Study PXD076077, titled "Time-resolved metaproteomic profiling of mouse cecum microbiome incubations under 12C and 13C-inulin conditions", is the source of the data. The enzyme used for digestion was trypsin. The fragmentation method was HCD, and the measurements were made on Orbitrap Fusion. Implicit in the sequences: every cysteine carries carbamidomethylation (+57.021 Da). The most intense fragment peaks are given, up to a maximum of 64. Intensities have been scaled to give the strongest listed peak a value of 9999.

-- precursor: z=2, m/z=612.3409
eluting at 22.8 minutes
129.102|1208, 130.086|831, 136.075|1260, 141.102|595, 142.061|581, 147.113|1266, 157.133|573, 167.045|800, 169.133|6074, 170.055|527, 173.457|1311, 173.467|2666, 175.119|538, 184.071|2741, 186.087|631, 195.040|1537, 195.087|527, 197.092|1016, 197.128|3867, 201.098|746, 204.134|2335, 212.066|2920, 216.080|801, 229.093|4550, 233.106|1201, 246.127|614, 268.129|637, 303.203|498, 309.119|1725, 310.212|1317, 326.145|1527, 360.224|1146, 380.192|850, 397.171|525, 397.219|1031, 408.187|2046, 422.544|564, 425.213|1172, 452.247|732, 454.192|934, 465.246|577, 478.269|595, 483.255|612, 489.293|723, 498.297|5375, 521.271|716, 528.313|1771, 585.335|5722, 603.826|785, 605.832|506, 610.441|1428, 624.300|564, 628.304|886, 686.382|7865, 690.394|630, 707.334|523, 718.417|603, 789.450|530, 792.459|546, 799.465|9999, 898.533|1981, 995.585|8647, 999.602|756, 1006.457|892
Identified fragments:
m/z 147.113: y1
m/z 204.134: y2
m/z 303.203: y3
m/z 360.224: y4
m/z 528.313: y6
m/z 585.335: y7
m/z 686.382: y8
m/z 799.465: y9
m/z 898.533: y10
m/z 995.585: y11
m/z 498.297: y11²⁺
m/z 229.093: b2
m/z 326.145: b3
m/z 425.213: b4
m/z 129.102: y1-H2O
m/z 130.086: y1-NH3
m/z 489.293: y11-H2O²⁺
m/z 212.066: b2-NH3
m/z 309.119: b3-NH3
m/z 408.187: b4-NH3
m/z 521.271: b5-NH3
m/z 201.098: a2
m/z 397.219: a4
m/z 603.826: precursor-NH3²⁺
m/z 169.133: int PV-CO
m/z 197.128: int PV
m/z 310.212: int PVL
Peptide call: NNPVLTGPAGVGK [99%]
PTMs: none; Calculated mass: 1222.6670 Da; Precursor mass error: +0.2 ppm; Bonds covered: 10 of 12; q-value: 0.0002; Precursor neutral mass: 1222.667 Da; Residues the ladder does not order: P8-A9